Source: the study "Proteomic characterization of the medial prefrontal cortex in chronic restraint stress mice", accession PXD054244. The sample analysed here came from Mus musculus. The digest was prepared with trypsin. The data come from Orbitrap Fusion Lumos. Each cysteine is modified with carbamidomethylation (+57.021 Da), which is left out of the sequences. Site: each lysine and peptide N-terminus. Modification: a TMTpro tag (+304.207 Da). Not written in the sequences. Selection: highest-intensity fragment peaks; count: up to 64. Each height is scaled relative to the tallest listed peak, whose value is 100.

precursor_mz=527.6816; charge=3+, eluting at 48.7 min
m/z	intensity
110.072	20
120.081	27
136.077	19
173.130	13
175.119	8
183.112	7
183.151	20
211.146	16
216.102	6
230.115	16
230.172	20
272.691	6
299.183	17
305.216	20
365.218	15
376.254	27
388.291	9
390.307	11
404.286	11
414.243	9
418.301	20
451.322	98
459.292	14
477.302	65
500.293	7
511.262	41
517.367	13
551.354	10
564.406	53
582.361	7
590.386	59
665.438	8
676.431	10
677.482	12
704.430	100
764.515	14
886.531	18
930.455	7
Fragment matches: 305.216 -> cleaved tag; 376.254 -> b1; 451.322 -> y1; 459.292 -> b2-H2O; 477.302 -> b2; 564.406 -> y2; 590.386 -> b3; 676.431 -> a4; 704.430 -> b4; 886.531 -> b6-H2O
Assignment: ATLNLSLLK
Probability correct: 99%
Alternatives: none close
Formula: C60[13C]14H131N13[15N]4O19; Monoisotopic mass: 1580.0158 Da; Cleavages seen: 6 of 8; Source protein: Thiosulfate sulfurtransferase (Tst, P52196); Residues: 155-163; Precursor neutral mass: 1580.023 Da